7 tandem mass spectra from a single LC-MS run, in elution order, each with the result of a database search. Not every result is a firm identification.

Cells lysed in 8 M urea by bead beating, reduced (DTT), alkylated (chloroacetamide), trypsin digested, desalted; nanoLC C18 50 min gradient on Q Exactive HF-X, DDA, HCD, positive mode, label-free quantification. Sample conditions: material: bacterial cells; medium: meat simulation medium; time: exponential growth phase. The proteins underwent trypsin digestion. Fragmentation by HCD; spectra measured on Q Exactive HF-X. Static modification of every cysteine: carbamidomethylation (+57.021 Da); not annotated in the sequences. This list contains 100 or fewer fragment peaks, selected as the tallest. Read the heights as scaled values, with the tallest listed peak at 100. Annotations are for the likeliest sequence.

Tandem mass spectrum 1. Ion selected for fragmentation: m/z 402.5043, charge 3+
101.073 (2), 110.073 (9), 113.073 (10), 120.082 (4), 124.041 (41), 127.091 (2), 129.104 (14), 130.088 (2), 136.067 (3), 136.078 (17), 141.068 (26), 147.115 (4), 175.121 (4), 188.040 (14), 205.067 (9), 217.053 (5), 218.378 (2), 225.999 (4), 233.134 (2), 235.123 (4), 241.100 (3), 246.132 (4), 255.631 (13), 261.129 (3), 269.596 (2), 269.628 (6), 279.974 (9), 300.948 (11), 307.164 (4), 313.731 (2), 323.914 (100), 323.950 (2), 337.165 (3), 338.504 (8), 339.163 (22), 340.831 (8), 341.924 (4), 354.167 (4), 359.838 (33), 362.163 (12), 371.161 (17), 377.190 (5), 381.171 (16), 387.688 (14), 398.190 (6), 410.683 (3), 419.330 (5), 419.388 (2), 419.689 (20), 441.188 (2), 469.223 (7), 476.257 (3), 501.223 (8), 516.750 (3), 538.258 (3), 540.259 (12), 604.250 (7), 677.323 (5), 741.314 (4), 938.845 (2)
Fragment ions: immonium H at 110.073 | y(1)-H2O at 129.104 | y(1)-NH3 at 130.088 | immonium Y at 136.078 | b(2)-CH4SO at 141.068 | y(1) at 147.115 | b(2) at 205.067 | y(2)-NH3 at 261.129 | y(5) 2+ at 371.161 | precursor-CH4SO 3+ at 381.171 | y(6) 2+ at 419.689 | y(3) at 441.188 | y(7) 2+ at 501.223 | y(4) at 604.250 | y(5) at 741.314
Top hit: GM[Oxidation]YPHYM[Dioxidation]MK 60%; or GM[Oxidation]YPHYMM[Dioxidation]K 30%
Same sequence; the site is what is uncertain.

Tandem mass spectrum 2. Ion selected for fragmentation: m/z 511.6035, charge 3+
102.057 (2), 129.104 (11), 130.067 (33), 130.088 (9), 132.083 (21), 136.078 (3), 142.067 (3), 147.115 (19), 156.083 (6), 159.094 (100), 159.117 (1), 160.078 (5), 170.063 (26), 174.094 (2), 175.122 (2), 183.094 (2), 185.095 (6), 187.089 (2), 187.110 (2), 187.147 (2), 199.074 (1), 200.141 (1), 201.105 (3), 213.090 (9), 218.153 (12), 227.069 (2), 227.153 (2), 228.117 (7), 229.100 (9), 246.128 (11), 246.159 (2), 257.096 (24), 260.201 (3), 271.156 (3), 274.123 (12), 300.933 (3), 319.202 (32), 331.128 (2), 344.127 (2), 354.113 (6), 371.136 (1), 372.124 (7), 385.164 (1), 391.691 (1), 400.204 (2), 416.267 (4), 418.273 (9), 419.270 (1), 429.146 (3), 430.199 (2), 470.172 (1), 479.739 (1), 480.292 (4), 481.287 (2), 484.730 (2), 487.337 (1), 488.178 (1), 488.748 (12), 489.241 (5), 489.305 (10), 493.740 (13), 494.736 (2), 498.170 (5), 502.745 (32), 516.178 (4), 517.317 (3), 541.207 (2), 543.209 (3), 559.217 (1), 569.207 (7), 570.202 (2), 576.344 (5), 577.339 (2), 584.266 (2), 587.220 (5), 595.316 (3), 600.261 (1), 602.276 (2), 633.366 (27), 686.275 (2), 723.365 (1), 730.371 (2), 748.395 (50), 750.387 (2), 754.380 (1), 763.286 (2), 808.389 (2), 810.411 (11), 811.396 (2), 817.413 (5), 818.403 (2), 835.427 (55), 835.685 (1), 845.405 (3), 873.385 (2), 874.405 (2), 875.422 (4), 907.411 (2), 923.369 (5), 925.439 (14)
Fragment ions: -
Top hit: unidentified

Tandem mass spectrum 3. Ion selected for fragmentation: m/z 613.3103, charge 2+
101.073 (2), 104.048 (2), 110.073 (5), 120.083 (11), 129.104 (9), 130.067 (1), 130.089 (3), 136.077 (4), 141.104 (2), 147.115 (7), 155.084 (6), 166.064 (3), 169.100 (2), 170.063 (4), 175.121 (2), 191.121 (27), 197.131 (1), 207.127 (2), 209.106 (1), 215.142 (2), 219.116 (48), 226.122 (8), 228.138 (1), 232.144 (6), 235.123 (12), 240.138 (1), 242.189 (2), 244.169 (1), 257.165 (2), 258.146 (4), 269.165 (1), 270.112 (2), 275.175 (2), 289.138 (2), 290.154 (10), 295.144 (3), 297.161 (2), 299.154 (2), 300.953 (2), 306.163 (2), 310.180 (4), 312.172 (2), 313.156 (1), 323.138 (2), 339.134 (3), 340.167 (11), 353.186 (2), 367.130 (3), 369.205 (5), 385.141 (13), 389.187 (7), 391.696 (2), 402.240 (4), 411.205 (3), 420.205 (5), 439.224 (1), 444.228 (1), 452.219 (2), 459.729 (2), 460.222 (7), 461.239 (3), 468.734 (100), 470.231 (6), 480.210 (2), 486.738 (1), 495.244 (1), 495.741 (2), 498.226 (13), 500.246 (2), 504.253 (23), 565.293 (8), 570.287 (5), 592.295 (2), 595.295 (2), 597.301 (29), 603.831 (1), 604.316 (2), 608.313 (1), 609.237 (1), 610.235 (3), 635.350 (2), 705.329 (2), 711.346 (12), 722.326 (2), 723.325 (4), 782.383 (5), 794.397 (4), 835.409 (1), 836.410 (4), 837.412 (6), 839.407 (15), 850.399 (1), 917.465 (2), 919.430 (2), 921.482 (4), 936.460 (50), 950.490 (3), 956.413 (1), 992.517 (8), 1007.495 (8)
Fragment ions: immonium H at 110.073 | immonium F at 120.083 | internal AP-CO at 141.104 | internal PG at 155.084 | internal AP at 169.100 | y(1) at 175.121 | a(2) at 191.121 | b(2) at 219.116 | internal APG at 226.122 | y(2) at 232.144 | b(3) at 290.154 | internal APGA at 297.161 | internal PGAN at 340.167 | y(3) at 369.205 | y(7) 2+ at 391.696 | y(8) 2+ at 420.205 | b(5) at 444.228 | y(9)-NH3 2+ at 460.222 | y(9) 2+ at 468.734 | internal NPMH at 480.210 | y(10)-NH3 2+ at 495.741 | y(4) at 500.246 | y(10) 2+ at 504.253 | y(5) at 597.301 | y(6) at 711.346 | y(7) at 782.383 | y(8) at 839.407 | y(9)-NH3 at 919.430 | y(9) at 936.460 | y(10) at 1007.495
Top hit: AFAPGANPMHGR 99%
Modifications: none; Order taken from the database: A1-F2

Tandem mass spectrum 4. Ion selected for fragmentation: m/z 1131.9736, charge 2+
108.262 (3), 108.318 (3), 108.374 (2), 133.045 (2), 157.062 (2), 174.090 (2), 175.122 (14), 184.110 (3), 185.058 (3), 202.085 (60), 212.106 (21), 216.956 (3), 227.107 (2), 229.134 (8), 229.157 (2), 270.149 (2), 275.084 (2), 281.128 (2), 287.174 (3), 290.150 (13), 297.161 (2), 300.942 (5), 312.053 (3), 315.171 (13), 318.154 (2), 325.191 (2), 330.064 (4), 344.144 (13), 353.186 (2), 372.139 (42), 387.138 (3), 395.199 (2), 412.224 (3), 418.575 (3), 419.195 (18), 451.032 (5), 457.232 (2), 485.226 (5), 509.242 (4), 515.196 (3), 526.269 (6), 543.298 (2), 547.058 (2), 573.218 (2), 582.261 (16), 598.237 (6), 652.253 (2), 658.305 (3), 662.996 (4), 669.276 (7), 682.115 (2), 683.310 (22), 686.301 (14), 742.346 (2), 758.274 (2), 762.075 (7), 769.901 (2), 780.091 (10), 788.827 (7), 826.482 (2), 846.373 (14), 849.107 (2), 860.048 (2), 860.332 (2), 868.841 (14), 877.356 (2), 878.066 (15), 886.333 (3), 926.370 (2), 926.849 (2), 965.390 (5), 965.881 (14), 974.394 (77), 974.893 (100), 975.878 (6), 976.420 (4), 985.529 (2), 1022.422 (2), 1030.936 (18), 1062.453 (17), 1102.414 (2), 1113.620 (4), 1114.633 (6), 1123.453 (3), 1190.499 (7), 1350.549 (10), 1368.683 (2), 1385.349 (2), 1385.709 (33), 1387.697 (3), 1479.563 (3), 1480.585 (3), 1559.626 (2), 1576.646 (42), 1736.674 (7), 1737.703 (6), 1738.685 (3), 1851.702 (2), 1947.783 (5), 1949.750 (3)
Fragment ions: immonium C(cam) at 133.045 | a(2) at 174.090 | y(1) at 175.122 | internal PN-CO at 184.110 | b(2)-NH3 at 185.058 | b(2) at 202.085 | internal PN at 212.106 | internal PE at 227.107 | internal NC at 275.084 | a(3) at 287.174 | y(2) at 290.150 | b(3)-H2O at 297.161 | b(3) at 315.171 | internal NLP at 325.191 | internal PNC at 372.139 | internal CPE at 387.138 | b(4)-NH3 at 395.199 | b(4) at 412.224 | y(3) at 419.195 | internal LPNC at 485.226 | b(5)-NH3 at 509.242 | internal PECQ at 515.196 | b(5) at 526.269 | y(4) at 582.261 | internal PNCPE at 598.237 | a(6) at 658.305 | b(6)-NH3 at 669.276 | y(5) at 683.310 | b(6) at 686.301 | internal PNCPEC at 758.274 | y(12) 2+ at 788.827 | y(6) at 846.373 | y(13)-NH3 2+ at 860.332 | y(13) 2+ at 868.841 | y(15)-H2O 2+ at 965.390 | y(15)-NH3 2+ at 965.881 | y(15) 2+ at 974.394 | y(15) 2+ isotope at 974.893 | y(16)-NH3 2+ at 1022.422 | y(16) 2+ at 1030.936 | y(8) at 1062.453 | y(10) at 1350.549 | y(12)-NH3 at 1559.626 | y(12) at 1576.646 | y(13) at 1736.674 | y(15) at 1947.783
Top hit: SNLPNCPECQSEYTYEDR via the M+1 peak 99%
Modifications: only the fixed ones; Order taken from the database: S1-N2, P7-E8, C9-Q10, S11-E12

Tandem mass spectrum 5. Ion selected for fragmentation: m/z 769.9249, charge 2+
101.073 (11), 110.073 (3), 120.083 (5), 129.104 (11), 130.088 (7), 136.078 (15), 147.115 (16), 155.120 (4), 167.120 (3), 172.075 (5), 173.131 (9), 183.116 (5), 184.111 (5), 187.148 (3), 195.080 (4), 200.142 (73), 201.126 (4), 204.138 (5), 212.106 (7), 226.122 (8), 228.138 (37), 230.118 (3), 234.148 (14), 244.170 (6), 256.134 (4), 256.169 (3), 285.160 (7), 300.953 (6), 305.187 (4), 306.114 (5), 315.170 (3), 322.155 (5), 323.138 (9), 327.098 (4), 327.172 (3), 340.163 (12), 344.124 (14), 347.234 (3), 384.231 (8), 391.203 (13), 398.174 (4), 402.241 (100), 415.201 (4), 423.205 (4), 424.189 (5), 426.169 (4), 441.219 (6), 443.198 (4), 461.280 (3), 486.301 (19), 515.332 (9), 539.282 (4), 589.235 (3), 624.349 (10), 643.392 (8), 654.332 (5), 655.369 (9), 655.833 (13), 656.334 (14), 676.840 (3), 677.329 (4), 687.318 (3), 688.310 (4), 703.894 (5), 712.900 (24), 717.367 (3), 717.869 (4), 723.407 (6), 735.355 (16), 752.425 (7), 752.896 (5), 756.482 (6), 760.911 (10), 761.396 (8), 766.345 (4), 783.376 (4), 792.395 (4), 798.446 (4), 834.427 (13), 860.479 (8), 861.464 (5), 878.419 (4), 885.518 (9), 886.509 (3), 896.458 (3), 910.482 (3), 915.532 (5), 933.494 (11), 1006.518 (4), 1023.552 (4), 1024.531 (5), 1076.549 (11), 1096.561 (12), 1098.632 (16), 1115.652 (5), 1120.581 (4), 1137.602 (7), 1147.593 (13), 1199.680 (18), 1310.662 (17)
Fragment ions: immonium Q at 101.073 | y(1)-H2O at 129.104 | y(1)-NH3 at 130.088 | y(1) at 147.115 | a(2) at 184.111 | b(2)-NH3 at 195.080 | b(2) at 212.106 | y(2) at 234.148 | internal PAS at 256.134 | y(3) at 305.187 | internal TGK[Formyl] at 315.170 | b(3)-H2O at 322.155 | b(3)-NH3 at 323.138 | internal PQT at 327.172 | b(3) at 340.163 | y(4)-H2O at 384.231 | y(4) at 402.241 | b(4)-H2O at 423.205 | b(4)-NH3 at 424.189 | b(4) at 441.219 | y(5) at 515.332 | y(6) at 643.392 | b(6) at 654.332 | y(12)-H2O 2+ at 655.369 | y(13)-H2O 2+ at 703.894 | y(13) 2+ at 712.900 | precursor-H2O 2+ at 760.911 | b(7)-NH3 at 766.345 | b(7) at 783.376 | y(8) at 885.518 | b(8) at 896.458 | b(9)-H2O at 1006.518 | b(9) at 1024.531 | y(10) at 1098.632 | b(10)-NH3 at 1120.581 | b(10) at 1137.602 | y(11) at 1199.680
Top hit: NPQTGK[Formyl]EIQIPASK 85%
Modifications: formylation on K6; Order taken from the database: G5-K6

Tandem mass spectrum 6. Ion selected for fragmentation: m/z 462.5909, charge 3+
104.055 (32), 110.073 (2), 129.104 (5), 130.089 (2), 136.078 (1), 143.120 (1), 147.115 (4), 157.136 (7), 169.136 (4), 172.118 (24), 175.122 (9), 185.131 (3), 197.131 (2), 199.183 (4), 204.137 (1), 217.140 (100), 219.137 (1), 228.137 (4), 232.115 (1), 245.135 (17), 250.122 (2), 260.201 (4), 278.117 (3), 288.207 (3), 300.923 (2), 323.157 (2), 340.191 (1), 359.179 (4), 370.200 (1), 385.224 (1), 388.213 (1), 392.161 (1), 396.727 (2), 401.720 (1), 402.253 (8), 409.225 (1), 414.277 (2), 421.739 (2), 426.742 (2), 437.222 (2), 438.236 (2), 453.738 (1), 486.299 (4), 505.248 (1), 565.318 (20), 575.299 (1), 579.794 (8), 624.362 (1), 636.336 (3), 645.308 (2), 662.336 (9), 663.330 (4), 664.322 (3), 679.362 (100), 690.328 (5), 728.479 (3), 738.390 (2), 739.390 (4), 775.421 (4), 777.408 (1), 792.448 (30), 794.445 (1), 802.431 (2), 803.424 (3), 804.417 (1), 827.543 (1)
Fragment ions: y(1) at 175.122 | a(2) at 199.183 | y(6) 2+ at 421.739 | y(9) 2+ at 579.794 | y(10) 2+ at 636.336
Top hit: IISNDVWPERR via the M+1 peak 40%

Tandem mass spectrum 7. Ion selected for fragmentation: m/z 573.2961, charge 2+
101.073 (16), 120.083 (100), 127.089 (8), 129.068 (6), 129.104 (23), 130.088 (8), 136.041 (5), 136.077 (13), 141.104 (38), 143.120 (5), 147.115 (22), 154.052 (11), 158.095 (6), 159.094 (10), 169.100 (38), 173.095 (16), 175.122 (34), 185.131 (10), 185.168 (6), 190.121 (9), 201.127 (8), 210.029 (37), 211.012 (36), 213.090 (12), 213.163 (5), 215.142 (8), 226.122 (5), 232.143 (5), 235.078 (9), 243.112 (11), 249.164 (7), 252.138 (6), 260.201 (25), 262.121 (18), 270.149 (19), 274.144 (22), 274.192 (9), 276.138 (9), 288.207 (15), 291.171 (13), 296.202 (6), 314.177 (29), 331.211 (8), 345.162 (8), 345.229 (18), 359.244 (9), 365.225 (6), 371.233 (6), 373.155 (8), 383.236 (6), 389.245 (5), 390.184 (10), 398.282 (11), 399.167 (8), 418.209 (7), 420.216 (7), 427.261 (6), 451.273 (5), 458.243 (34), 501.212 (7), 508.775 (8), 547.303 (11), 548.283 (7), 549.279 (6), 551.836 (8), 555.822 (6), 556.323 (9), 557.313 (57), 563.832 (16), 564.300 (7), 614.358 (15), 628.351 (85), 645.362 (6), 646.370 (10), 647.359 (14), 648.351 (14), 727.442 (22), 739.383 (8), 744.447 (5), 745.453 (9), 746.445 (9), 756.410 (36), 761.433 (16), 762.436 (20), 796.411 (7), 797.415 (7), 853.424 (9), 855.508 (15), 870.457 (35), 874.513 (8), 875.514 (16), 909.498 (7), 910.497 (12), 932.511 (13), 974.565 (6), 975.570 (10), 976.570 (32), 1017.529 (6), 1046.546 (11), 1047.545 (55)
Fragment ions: a(2) at 101.073 | immonium F at 120.083 | b(2) at 129.068 | y(1)-NH3 at 158.095 | y(1) at 175.122 | y(2) at 274.192 | b(3) at 276.138 | b(4)-NH3 at 373.155 | b(4) at 390.184 | y(4) at 458.243 | b(5)-NH3 at 501.212 | y(5) at 557.313 | y(6) at 628.351 | y(7)-NH3 at 739.383 | y(7) at 756.410 | y(8)-NH3 at 853.424 | y(8) at 870.457 | y(9) at 1017.529
Top hit: GAFNQAVN[Ammonia-loss]SVR 75%